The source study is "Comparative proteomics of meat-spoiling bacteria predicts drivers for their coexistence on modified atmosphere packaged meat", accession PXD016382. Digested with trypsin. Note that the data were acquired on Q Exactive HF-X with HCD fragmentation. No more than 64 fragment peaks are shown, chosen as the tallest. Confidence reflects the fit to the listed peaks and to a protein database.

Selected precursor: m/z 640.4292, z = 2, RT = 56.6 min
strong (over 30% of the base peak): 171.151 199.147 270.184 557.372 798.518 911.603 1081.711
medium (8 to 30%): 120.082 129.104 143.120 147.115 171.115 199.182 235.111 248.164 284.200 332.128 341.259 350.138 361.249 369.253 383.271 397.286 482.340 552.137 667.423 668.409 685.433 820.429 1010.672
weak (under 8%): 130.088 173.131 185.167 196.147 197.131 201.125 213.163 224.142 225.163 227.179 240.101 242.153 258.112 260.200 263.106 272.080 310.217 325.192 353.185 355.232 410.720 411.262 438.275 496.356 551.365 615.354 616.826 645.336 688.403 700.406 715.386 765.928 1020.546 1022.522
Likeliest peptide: VVAVLLQPVLTK (almost certain, 99%)
Mods: none | Formula: C61H110N14O15 | Share of listed intensity explained: 79% | Cleavages seen: 9 of 11 | Precursor neutral mass: 1278.844 Da
Marked peaks: 147.115 [y1], 248.164 [y2], 361.249 [y3], 557.372 [y5], 685.433 [y6], 798.518 [y7], 911.603 [y8], 1010.672 [y9], 1081.711 [y10], 199.147 [b2], 270.184 [b3], 369.253 [b4], 482.340 [b5], 129.104 [y1-H2O], 130.088 [y1-NH3], 667.423 [y6-H2O], 668.409 [y6-NH3], 171.151 [a2], 341.259 [a4], 143.120 [internal VA-CO], 171.115 [internal VA], 185.167 [internal VL-CO], 197.131 [internal PV], 199.182 [internal LL-CO], 213.163 [internal VL], 227.179 [internal LL], 242.153 [internal LQ], 284.200 [internal AVL], 310.217 [internal PVL], 325.192 [internal QPV], 383.271 [internal VAVL], 397.286 [internal AVLL], 411.262 [internal PVLT], 438.275 [internal LQPV]